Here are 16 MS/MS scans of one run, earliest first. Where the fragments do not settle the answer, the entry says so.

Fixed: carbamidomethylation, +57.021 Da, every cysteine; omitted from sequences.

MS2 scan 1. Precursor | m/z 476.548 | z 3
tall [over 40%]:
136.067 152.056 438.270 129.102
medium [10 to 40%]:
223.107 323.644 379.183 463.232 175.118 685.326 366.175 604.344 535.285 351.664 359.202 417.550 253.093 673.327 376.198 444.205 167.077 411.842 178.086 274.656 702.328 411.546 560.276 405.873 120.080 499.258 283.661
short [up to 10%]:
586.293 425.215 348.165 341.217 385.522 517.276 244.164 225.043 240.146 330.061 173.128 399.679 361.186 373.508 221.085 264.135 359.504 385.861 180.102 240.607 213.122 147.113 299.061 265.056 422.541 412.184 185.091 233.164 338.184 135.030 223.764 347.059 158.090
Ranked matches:
1) DHLPPPSSAS(+79.97)PSR (prob. 0.55)
2) DHLPPPSS(+79.97)ASPSR (prob. 0.35)
3) DHLPPPS(+79.97)SASPSR (prob. 0.05)
Labelled peaks, assuming the first: b4 at 463.232, y1 at 175.118, b3 at 366.175, y3 at 359.202, b2 at 253.093, y7-H3PO4 at 673.327, b5 at 560.276, y5-H3PO4 at 499.258, y6-H3PO4 at 586.293, b3-H2O at 348.165, y3^2 at 180.102, a3 at 338.184, y1-NH3 at 158.090

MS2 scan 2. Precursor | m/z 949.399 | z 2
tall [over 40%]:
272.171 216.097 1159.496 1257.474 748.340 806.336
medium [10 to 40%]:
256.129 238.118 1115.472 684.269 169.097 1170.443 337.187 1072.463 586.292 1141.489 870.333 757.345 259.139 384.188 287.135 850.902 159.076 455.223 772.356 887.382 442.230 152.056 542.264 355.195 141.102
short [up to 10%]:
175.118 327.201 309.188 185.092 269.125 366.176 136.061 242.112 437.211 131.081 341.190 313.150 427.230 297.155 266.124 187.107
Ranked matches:
1) SAGAPASVSGQDADGSTS(+79.97)PR (prob. 0.98)
Explained intensity: 78%
Residues whose order the peaks leave open: S1-A2, S7-V8, G10-D12, A13-D14, G15-S18
Labelled peaks: y2 at 272.171, b3 at 216.097, y12-H3PO4 at 1159.496, y12 at 1257.474, y16^2 at 806.336, internal-PAS at 256.129, internal-PAS-H2O at 238.118, y6 at 684.269, internal-AP at 169.097, y11 at 1170.443, y11-H3PO4 at 1072.463, y6-H3PO4 at 586.292, y8 at 870.333, y16-H3PO4^2 at 757.345, a4 at 259.139, b5 at 384.188, b4 at 287.135, b2 at 159.076, b6 at 455.223, y8-H3PO4 at 772.356, y9-H3PO4 at 887.382, internal-PASVS at 442.230, internal-PASV at 355.195, internal-AP-CO at 141.102, y1 at 175.118, b4-H2O at 269.125, b5-H2O at 366.176, b6-H2O at 437.211, a2 at 131.081, y3-H3PO4 at 341.190, a6 at 427.230, internal-AGAP at 297.155, internal-SV at 187.107

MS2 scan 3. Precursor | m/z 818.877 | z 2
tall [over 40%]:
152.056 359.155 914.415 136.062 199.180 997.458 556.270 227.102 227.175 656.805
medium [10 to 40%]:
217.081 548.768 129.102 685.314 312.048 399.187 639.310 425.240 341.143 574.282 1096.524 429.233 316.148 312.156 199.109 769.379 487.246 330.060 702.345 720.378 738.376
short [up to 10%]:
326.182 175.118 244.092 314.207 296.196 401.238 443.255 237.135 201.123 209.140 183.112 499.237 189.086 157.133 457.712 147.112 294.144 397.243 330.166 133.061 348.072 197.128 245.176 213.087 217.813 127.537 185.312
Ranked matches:
1) ILSEVT(+79.97)PDQSKPEN (prob. 0.99)
Explained intensity: 68%
Residues whose order the peaks leave open: V5-T6, P7-D8, P12-E13
Labelled peaks: y3 at 359.155, y8 at 914.415, a2 at 199.180, y9-H3PO4 at 997.458, y5-H2O at 556.270, internal-PE at 227.102, b2 at 227.175, y12-H3PO4^2 at 656.805, internal-SE at 217.081, y10-H3PO4^2 at 548.768, y6-NH3 at 685.314, b4-H2O at 425.240, y3-H2O at 341.143, y5 at 574.282, y10-H3PO4 at 1096.524, internal-LSEV at 429.233, internal-SEV at 316.148, internal-LSE-H2O at 312.156, internal-PE-CO at 199.109, y4 at 487.246, y6 at 702.345, y2-H2O at 244.092, b3 at 314.207, b3-H2O at 296.196, b4 at 443.255, internal-LS at 201.123, internal-LS-H2O at 183.112, y9-H3PO4^2 at 499.237, internal-SE-CO at 189.086, y8^2 at 457.712, internal-LSE at 330.166, y1 at 133.061, internal-PD at 213.087

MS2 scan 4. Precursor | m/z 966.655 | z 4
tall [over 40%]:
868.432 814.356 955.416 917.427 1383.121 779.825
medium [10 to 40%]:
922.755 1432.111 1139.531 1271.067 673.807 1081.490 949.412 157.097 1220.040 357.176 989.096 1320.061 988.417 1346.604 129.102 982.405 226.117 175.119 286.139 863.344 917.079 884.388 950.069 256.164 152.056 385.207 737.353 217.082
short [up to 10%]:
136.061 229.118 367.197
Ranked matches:
1) VGVEASEETPQTSSSSARPGT(+79.97)PS(+79.97)DHQSQEASQFER (prob. 0.20)
2) VGVEASEETPQTS(+79.97)SSSARPGTPS(+79.97)DHQSQEASQFER (prob. 0.15)
3) VGVEASEETPQTSS(+79.97)SSARPGTPS(+79.97)DHQSQEASQFER (prob. 0.10)
4) VGVEASEETPQTSSS(+79.97)SARPGTPS(+79.97)DHQSQEASQFER (prob. 0.10)
Labelled peaks, assuming the first: y14-H3PO4^2 at 814.356, y11^2 at 673.807, y9 at 1081.490, b2 at 157.097, internal-GVEA at 357.176, y24-H3PO4^2 at 1320.061, y11 at 1346.604, a2 at 129.102, y3^2 at 226.117, y1 at 175.119, internal-GVE at 286.139, y14^2 at 863.344, b9-H2O at 884.388, b3 at 256.164, b4 at 385.207, y6 at 737.353, b4-H2O at 367.197

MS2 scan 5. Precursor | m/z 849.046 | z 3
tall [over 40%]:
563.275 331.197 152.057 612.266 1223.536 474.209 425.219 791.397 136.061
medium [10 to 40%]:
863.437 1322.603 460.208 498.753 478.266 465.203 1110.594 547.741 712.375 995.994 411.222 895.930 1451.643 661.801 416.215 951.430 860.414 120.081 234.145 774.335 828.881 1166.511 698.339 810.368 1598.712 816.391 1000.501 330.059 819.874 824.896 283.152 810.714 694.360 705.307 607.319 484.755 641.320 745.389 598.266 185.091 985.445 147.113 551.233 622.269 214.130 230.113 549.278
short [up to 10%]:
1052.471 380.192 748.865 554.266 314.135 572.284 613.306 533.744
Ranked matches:
1) RGS(+79.97)AVATSHFEVGNTCPSEFPSK (prob. 0.99)
Explained intensity: 63%
Residues whose order the peaks leave open: R1-G2, S3-V5, T7-H9, P17-E19
Labelled peaks: b11-H3PO4^2 at 563.275, y3 at 331.197, b11^2 at 612.266, b11 at 1223.536, b9^2 at 474.209, b9-H3PO4^2 at 425.219, y7 at 791.397, b12 at 1322.603, b10-H3PO4^2 at 498.753, y4 at 478.266, b9-H2O^2 at 465.203, b10^2 at 547.741, b8-H3PO4 at 712.375, y13 at 1451.643, b12^2 at 661.801, y8 at 951.430, imm(F) at 120.081, y2 at 234.145, b16-H3PO4^2 at 828.881, y10 at 1166.511, b14-H3PO4^2 at 698.339, y14 at 1598.712, p-H3PO4^3 at 816.391, b3-H3PO4 at 283.152, b7-H2O at 705.307, b13-H3PO4^2 at 641.320, internal-PS at 185.091, b19-H3PO4^2 at 985.445, y1 at 147.113, b5 at 551.233, b6 at 622.269, b2 at 214.130, y9 at 1052.471, b15-H3PO4^2 at 748.865, internal-PSE at 314.135

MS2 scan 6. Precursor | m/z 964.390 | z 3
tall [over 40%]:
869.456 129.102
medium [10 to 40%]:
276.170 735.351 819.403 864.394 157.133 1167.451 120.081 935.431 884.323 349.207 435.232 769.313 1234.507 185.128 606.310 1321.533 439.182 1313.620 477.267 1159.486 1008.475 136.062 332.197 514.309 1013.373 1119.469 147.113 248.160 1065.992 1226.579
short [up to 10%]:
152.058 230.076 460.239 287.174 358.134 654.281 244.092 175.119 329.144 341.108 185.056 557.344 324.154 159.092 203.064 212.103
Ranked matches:
1) ALFKPPEDSQDDESDS(+79.97)DAEEEQTTK (prob. 0.90)
2) ALFKPPEDSQDDES(+79.97)DSDAEEEQTTK (prob. 0.05)
Explained intensity: 57%
Residues whose order the peaks leave open: A1-L2, K4-P5, P6-D17
Labelled peaks, assuming the first: y1-H2O at 129.102, internal-FK at 276.170, y6 at 735.351, y7 at 864.394, a2 at 157.133, y21-H3PO4^2 at 1167.451, imm(F) at 120.081, y8 at 935.431, y3 at 349.207, y11-H3PO4 at 1234.507, b2 at 185.128, y5 at 606.310, y12-H3PO4 at 1321.533, internal-PPED at 439.182, y4 at 477.267, b3 at 332.197, y10-H3PO4 at 1119.469, y1 at 147.113, y2 at 248.160, y4-NH3 at 460.239, internal-QD at 244.092, internal-DS-H2O at 185.056, b5 at 557.344, internal-PPE at 324.154, internal-DS at 203.064

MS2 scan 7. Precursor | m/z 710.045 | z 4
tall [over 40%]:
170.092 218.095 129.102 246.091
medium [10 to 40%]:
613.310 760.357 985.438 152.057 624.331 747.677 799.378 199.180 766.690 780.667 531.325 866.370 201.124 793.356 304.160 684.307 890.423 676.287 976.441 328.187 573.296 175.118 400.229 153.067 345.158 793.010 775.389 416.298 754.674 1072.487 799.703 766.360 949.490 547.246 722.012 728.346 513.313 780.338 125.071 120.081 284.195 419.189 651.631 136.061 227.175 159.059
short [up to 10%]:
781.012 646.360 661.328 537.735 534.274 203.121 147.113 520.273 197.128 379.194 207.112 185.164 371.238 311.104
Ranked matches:
1) NMVDLVNTHHLHS(+79.97)SS(+79.97)DDEDDRLK (prob. 0.35)
2) NMVDLVNTHHLHSS(+79.97)S(+79.97)DDEDDRLK (prob. 0.25)
3) NMVDLVNT(+79.97)HHLHSSS(+79.97)DDEDDRLK (prob. 0.10)
4) NMVDLVNTHHLHS(+79.97)S(+79.97)SDDEDDRLK (prob. 0.10)
Labelled peaks, assuming the first: a2 at 218.095, y1-H2O at 129.102, b2 at 246.091, y4 at 531.325, y7 at 890.423, internal-VDL at 328.187, b3 at 345.158, y6 at 775.389, y3 at 416.298, y4-H2O at 513.313, y5 at 646.360, y9-H3PO4^2 at 537.735, y1 at 147.113, y6-H2O^2 at 379.194

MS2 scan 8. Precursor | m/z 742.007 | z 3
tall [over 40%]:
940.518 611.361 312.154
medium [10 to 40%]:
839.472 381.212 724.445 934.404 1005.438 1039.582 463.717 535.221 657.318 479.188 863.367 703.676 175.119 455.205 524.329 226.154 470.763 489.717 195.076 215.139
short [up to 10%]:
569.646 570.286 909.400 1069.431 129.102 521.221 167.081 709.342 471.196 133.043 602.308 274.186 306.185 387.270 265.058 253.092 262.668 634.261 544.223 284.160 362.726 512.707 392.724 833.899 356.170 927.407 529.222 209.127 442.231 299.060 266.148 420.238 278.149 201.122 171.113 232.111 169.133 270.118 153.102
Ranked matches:
1) KPTDGASSS(+79.97)NCVTDISHLVR (prob. 0.50)
2) KPTDGASS(+79.97)SNCVTDISHLVR (prob. 0.45)
3) KPTDGAS(+79.97)SSNCVTDISHLVR (prob. 0.05)
Labelled peaks, assuming the first: y8 at 940.518, y5 at 611.361, y7 at 839.472, y6 at 724.445, y9 at 1039.582, b7 at 657.318, y1 at 175.119, y4 at 524.329, b2 at 226.154, y8^2 at 470.763, b6 at 570.286, p-H3PO4^3 at 709.342, imm(C(cam)) at 133.043, y2 at 274.186, y5^2 at 306.185, y3 at 387.270, y4^2 at 262.668, b11-H3PO4^2 at 544.223, y6^2 at 362.726, b10-H3PO4 at 927.407, internal-PTDGAS at 529.222, b2-NH3 at 209.127, b4 at 442.231, y7^2 at 420.238, internal-VT at 201.122

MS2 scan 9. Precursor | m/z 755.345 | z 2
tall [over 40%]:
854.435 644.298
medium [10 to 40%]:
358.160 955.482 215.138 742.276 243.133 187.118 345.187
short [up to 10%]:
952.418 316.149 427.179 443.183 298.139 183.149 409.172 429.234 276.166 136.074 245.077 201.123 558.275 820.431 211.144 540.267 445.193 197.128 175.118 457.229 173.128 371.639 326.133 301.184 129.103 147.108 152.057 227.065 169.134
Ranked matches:
1) IEDVTPIPSDS(+79.97)TR (prob. 0.85)
2) IEDVTPIPS(+79.97)DSTR (prob. 0.10)
Explained intensity: 86%
Residues whose order the peaks leave open: I1-E2, P6-I7, P8-S11
Labelled peaks, assuming the first: y8-H3PO4 at 854.435, y6-H3PO4 at 644.298, b3 at 358.160, y9-H3PO4 at 955.482, a2 at 215.138, y6 at 742.276, b2 at 243.133, y3-H3PO4 at 345.187, y8 at 952.418, internal-DVT at 316.149, internal-DVT-H2O at 298.139, internal-PI-CO at 183.149, a4 at 429.234, y2 at 276.166, internal-ED at 245.077, internal-VT at 201.123, b5 at 558.275, internal-PI at 211.144, b5-H2O at 540.267, internal-EDVT at 445.193, y1 at 175.118, b4 at 457.229, internal-VT-CO at 173.128, y6^2 at 371.639, internal-ED-H2O at 227.065

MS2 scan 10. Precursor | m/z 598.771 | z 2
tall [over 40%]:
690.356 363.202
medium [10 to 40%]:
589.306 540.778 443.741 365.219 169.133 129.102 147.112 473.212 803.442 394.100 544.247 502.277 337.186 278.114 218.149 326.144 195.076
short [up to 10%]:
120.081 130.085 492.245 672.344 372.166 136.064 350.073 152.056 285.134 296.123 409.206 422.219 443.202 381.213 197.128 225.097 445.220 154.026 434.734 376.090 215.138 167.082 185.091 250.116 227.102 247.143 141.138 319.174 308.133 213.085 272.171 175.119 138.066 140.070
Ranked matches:
1) (-17.03)-QTT(+79.97)ITSHFAK (prob. 0.80)
2) (-17.03)-QT(+79.97)TITSHFAK (prob. 0.15)
Labelled peaks, assuming the first: y6 at 690.356, y5 at 589.306, y8-H3PO4^2 at 443.741, y3 at 365.219, y1-H2O at 129.102, y1 at 147.112, internal-TSHF at 473.212, y7 at 803.442, b3 at 394.100, y4 at 502.277, y2 at 218.149, internal-TSH at 326.144, b2-H2O at 195.076, imm(F) at 120.081, y1-NH3 at 130.085, y6-H2O at 672.344, internal-SHF at 372.166, internal-HF at 285.134, b3-H3PO4 at 296.123, b4-H3PO4 at 409.206, internal-SHFA at 443.202, internal-IT-H2O at 197.128, internal-SH at 225.097, b3-H2O at 376.090, internal-IT at 215.138, a2 at 185.091, internal-TSH-H2O at 308.133, b2 at 213.085

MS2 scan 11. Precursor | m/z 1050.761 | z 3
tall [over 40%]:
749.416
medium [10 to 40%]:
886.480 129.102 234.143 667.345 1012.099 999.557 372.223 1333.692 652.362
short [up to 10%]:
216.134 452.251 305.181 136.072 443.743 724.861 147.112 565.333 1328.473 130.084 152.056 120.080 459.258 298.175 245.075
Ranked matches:
1) KSGVSS(+79.97)DNEDDDDEEDGNYLHPSLFASK (prob. 0.90)
2) KSGVS(+79.97)SDNEDDDDEEDGNYLHPSLFASK (prob. 0.10)
Explained intensity: 90%
Residues whose order the peaks leave open: K1-S2, G3-V4, S6-E15, G17-Y19
Labelled peaks, assuming the first: y7 at 749.416, y8 at 886.480, y1-H2O at 129.102, y2 at 234.143, y12^2 at 667.345, y9 at 999.557, b4 at 372.223, y12 at 1333.692, y6 at 652.362, b2 at 216.134, y4 at 452.251, y3 at 305.181, y8^2 at 443.743, y13^2 at 724.861, y1 at 147.112, y5 at 565.333, y1-NH3 at 130.084, imm(F) at 120.080, b5 at 459.258, internal-PSL at 298.175, internal-ED at 245.075

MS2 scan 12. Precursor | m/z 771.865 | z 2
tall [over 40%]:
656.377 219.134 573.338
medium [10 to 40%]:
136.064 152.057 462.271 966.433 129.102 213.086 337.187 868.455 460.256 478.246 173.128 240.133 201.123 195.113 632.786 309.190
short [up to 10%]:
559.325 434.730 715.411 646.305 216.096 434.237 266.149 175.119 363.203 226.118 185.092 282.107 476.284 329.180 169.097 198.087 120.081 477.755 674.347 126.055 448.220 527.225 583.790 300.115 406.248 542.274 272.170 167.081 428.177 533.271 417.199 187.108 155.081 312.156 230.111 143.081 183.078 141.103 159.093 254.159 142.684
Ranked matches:
1) (-17.03)-QAPLPSPES(+79.97)LDLGR (prob. 0.95)
Explained intensity: 21%
Residues whose order the peaks leave open: Q1-A2, P3-P5, E8-S9, D11-G13
Labelled peaks: y5 at 573.338, y8 at 966.433, y8-H3PO4 at 868.455, y4 at 460.256, y9-H3PO4^2 at 478.246, y8-H3PO4^2 at 434.730, y1 at 175.119, b7 at 674.347, y9^2 at 527.225, a2 at 155.081, b2 at 183.078

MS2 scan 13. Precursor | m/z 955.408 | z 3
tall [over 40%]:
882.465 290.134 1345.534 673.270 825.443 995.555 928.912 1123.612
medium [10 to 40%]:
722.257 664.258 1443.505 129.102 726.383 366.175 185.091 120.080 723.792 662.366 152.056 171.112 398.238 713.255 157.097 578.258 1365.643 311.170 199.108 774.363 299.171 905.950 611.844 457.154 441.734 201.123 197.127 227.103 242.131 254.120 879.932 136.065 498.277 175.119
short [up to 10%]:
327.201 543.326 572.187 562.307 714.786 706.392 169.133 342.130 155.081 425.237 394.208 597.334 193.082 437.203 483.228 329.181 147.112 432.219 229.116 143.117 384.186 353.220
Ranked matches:
1) KASNPVEVGIQVTPEDDDCLS(+79.97)TSS(+79.97)R (prob. 0.35)
2) KASNPVEVGIQVTPEDDDCLS(+79.97)T(+79.97)SSR (prob. 0.30)
3) KASNPVEVGIQVTPEDDDCLS(+79.97)TS(+79.97)SR (prob. 0.20)
Labelled peaks, assuming the first: b9 at 882.465, b24^2 at 1345.534, b8 at 825.443, b10 at 995.555, b11 at 1123.612, y12-H3PO4^2 at 722.257, y12-H3PO4 at 1443.505, b7 at 726.383, b13^2 at 662.366, internal-VGIQ at 398.238, internal-NPV at 311.170, b6^2 at 299.171, b12^2 at 611.844, internal-PEDD at 457.154, b9^2 at 441.734, y1 at 175.119, b11^2 at 562.307, internal-PED at 342.130, internal-PVEV at 425.237, b6 at 597.334, internal-QVT at 329.181, y4-H3PO4 at 432.219, b4-NH3 at 384.186

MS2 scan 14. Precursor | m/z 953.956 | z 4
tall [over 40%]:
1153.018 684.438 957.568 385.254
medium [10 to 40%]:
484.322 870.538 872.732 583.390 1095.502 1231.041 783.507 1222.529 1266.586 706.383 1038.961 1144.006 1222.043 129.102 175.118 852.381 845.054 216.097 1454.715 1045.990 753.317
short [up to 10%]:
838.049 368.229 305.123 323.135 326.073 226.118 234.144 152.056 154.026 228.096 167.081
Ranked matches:
1) NTAAEEHVAQGDATLEHSTNLDSS(+79.97)PSLSSVTVVPLR (prob. 0.75)
2) NTAAEEHVAQGDATLEHSTNLDS(+79.97)SPSLSSVTVVPLR (prob. 0.10)
Labelled peaks, assuming the first: b22^2 at 1153.018, y6 at 684.438, y9 at 957.568, y3 at 385.254, y4 at 484.322, y8 at 870.538, y5 at 583.390, b21^2 at 1095.502, b24-H3PO4^2 at 1231.041, y7 at 783.507, b20^2 at 1038.961, b22-H2O^2 at 1144.006, y1 at 175.118, b8 at 852.381, b2 at 216.097, b7 at 753.317, y3-NH3 at 368.229

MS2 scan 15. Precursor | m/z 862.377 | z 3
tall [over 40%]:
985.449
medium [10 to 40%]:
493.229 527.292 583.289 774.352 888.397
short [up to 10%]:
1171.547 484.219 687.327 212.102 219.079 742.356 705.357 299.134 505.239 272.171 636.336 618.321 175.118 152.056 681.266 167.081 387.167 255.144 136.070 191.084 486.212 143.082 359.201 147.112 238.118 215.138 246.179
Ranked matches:
1) SMVS(+79.97)PVPS(+79.97)PTGTISVPNSCPASPR (prob. 0.75)
2) SMVS(+79.97)PVPSPTGT(+79.97)ISVPNSCPASPR (prob. 0.10)
3) SMVS(+79.97)PVPSPT(+79.97)GTISVPNSCPASPR (prob. 0.10)
Labelled peaks, assuming the first: y9 at 985.449, y9^2 at 493.229, y5 at 527.292, b6-H3PO4 at 583.289, y7 at 774.352, y8 at 888.397, y11 at 1171.547, b5-H3PO4 at 484.219, y6 at 687.327, internal-PN at 212.102, b2 at 219.079, internal-PNS at 299.134, y2 at 272.171, y1 at 175.118, b6 at 681.266, b4-H3PO4 at 387.167, y2-NH3 at 255.144, a2 at 191.084, y3 at 359.201, internal-TI at 215.138

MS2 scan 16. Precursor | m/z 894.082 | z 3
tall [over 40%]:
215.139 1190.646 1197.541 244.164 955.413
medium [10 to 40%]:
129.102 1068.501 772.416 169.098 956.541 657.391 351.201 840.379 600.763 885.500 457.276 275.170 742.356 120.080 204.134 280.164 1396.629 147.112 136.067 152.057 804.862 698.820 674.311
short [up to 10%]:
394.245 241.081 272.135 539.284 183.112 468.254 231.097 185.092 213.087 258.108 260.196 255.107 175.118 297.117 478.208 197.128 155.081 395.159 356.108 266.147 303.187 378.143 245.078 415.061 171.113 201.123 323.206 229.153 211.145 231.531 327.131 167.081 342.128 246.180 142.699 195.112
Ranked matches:
1) DRPVAGEDDLEQATEALDSIS(+79.97)LAGK (prob. 0.90)
2) DRPVAGEDDLEQATEALDS(+79.97)ISLAGK (prob. 0.10)
Explained intensity: 51%
Residues whose order the peaks leave open: D1-R2, P3-V4, G6-D8, Q12-A13, T14-L22
Labelled peaks, assuming the first: b11 at 1197.541, b9 at 955.413, y1-H2O at 129.102, b10 at 1068.501, y8-H3PO4 at 772.416, y10-H3PO4 at 956.541, y7-H3PO4 at 657.391, b8 at 840.379, y9-H3PO4 at 885.500, y5-H3PO4 at 457.276, y3 at 275.170, y14^2 at 742.356, y2 at 204.134, b13 at 1396.629, y1 at 147.112, b15-H2O^2 at 804.862, b13^2 at 698.820, b2 at 272.135, b5 at 539.284, internal-SI-H2O at 183.112, b4 at 468.254, internal-TE at 231.097, internal-TE-H2O at 213.087, internal-EQ at 258.108, b2-NH3 at 255.107, b9^2 at 478.208, internal-PV at 197.128, internal-ED at 245.078, internal-VA at 171.113, internal-SI at 201.123

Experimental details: The biological source of the sample is Homo sapiens. Proteomic and phosphoproteomic profiling of a panel of AML, esophageal and hepatocellular carcinoma cell lines, each grown in three independent cultures, to train a machine learning model that ranks anti-cancer drugs by efficacy. Runs are basal profiles without drug treatment. Experimental condition: material: cancer cell line. The enzyme used for digestion was trypsin. Which instrument? Q Exactive Plus.